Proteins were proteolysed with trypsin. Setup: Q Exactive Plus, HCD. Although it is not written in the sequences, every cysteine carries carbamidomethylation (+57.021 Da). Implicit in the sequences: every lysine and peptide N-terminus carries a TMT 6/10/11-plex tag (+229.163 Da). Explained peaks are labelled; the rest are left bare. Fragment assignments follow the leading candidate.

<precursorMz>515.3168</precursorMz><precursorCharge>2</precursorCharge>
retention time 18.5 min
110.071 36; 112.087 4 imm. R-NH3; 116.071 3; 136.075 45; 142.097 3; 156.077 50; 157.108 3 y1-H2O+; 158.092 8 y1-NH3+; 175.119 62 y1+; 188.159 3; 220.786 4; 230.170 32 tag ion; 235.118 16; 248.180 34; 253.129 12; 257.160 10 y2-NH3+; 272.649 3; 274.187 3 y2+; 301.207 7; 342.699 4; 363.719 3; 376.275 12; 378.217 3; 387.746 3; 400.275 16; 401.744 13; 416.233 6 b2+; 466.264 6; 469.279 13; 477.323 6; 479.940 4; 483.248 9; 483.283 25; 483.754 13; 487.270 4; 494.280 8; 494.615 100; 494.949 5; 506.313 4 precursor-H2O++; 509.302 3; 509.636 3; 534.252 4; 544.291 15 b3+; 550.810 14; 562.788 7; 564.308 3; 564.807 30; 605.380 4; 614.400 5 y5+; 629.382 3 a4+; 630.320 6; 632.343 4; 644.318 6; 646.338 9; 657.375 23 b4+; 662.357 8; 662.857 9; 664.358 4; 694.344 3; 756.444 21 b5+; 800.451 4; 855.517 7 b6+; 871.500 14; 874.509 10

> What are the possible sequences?
1. GEQIVVR	98%

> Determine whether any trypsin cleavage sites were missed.
Zero missed sites.

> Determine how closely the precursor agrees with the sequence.
Referenced to the computed m/z of 515.3163, the error is +0.9 ppm.

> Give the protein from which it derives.
Uncharacterized protein (E8L03_04900, A0ABX6NDQ6), residues 49 to 55 (shared; other genes: 1).